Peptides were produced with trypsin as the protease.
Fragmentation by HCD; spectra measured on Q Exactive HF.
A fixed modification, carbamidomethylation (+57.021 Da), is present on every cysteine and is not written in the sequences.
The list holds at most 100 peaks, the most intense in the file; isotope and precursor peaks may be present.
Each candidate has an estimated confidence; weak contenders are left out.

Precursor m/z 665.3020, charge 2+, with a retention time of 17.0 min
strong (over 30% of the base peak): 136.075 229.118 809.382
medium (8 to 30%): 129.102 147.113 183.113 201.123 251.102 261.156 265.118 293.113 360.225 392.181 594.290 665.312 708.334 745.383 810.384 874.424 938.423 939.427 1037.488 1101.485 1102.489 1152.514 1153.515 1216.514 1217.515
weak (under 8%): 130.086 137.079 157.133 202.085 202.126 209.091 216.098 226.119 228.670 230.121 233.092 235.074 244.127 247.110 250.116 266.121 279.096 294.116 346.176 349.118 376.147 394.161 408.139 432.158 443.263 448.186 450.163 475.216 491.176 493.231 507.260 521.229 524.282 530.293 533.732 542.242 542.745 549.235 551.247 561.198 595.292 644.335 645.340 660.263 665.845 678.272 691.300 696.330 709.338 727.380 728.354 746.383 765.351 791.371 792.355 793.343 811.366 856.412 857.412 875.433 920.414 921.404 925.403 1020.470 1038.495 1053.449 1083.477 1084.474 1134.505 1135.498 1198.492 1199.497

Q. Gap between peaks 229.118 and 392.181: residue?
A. A residue mass of 163.063, that of tyrosine (Y), matches the observed gap of 163.063.

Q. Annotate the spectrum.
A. 147.113: y(1); 261.156: y(2); 360.225: y(3); 507.260: y(4); 594.290: y(5); 708.334: y(6); 809.382: y(7); 938.423: y(8); 1101.485: y(9); 551.247: y(9)^2+; 1216.514: y(10); 229.118: b(2); 392.181: b(3); 521.229: b(4); 129.102: y(1)-H2O; 130.086: y(1)-NH3; 244.127: y(2)-NH3; 443.263: y(4)-CH4SO; 530.293: y(5)-CH4SO; 644.335: y(6)-CH4SO; 745.383: y(7)-CH4SO; 791.371: y(7)-H2O; 792.355: y(7)-NH3; 874.424: y(8)-CH4SO; 920.414: y(8)-H2O; 921.404: y(8)-NH3; 1037.488: y(9)-CH4SO; 1083.477: y(9)-H2O; 542.242: y(9)-H2O^2+; 1152.514: y(10)-CH4SO; 1199.497: y(10)-NH3; 201.123: a(2); 493.231: a(4); 216.098: int TN; 235.074: int SM(+15.99); 247.110: int M(+15.99)V; 251.102: int DY-CO; 265.118: int YE-CO; 279.096: int DY; 293.113: int YE; 349.118: int NSM(+15.99); 376.147: int YET-H2O; 394.161: int YET; 408.139: int DYE; 448.186: int NSM(+15.99)V; 450.163: int TNSM(+15.99); 136.075: Imm-Y; 137.079: Imm-Y M+1; 202.126: a(2) M+1; 230.121: b(2) M+1; 266.121: int YE-CO M+1; 294.116: int YE M+1; 542.745: y(9)-H2O^2+ M+1; 595.292: y(5) M+1; 645.340: y(6)-CH4SO M+1; 709.338: y(6) M+1; 746.383: y(7)-CH4SO M+1; 810.384: y(7) M+1; 875.433: y(8)-CH4SO M+1; 939.427: y(8) M+1; 1038.495: y(9)-CH4SO M+1; 1084.474: y(9)-H2O M+1; 1102.489: y(9) M+1; 1153.515: y(10)-CH4SO M+1; 1217.515: y(10) M+1

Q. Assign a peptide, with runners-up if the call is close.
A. IDYETNSM(+15.99)VNK
Assignment confidence: confident

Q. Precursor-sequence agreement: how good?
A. Calculation gives m/z 665.3032, hence an error of -1.8 ppm.